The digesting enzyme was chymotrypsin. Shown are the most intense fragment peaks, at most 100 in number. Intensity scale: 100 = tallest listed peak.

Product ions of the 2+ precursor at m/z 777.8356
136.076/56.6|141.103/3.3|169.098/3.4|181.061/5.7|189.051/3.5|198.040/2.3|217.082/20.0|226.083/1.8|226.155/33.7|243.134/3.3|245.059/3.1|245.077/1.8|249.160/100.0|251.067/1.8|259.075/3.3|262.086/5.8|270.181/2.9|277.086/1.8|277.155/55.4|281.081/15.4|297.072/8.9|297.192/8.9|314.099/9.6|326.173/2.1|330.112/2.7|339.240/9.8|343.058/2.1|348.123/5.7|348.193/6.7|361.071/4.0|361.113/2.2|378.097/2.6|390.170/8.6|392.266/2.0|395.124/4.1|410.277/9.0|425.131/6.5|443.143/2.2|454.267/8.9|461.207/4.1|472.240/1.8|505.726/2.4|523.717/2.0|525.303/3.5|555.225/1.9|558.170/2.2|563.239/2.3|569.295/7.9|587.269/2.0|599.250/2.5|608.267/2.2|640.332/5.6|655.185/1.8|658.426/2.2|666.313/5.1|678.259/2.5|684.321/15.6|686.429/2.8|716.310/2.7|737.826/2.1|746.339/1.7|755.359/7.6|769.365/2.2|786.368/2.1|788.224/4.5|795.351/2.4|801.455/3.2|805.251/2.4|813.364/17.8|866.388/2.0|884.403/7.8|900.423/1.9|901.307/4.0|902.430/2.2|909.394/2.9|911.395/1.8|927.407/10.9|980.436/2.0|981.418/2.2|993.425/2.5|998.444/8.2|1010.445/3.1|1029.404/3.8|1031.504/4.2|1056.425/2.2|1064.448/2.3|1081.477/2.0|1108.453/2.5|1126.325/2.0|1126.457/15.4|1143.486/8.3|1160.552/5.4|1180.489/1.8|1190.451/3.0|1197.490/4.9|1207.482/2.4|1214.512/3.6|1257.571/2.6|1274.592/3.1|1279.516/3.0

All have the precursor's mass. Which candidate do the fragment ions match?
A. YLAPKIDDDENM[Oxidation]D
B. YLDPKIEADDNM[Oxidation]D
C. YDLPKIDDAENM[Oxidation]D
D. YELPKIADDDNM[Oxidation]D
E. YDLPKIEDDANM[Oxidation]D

A; YLAPKIDDDENM[Oxidation]D. For the b and y ions, the match counts are 10 for A, 5 for B, 5 for C, 4 for D and 4 for E.

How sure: very strong
Identified fragments:
281.08: y2
395.12: y3
1207.48: y10
277.16: b2
348.19: b3
686.43: b6
801.46: b7
1031.50: b9
1160.55: b10
1274.59: b11
217.08: y2-CH4SO
378.10: y3-NH3
805.25: y7-CH4SO
1143.49: y10-CH4SO
1190.45: y10-NH3
1257.57: b11-NH3
249.16: a2
658.43: a6
297.19: int(APK)
339.24: int(PKI)
410.28: int(LAPK)
454.27: int(PKID)
472.24: int(KIDD)
569.30: int(PKIDD)
684.32: int(PKIDDD)
136.08: Y immonium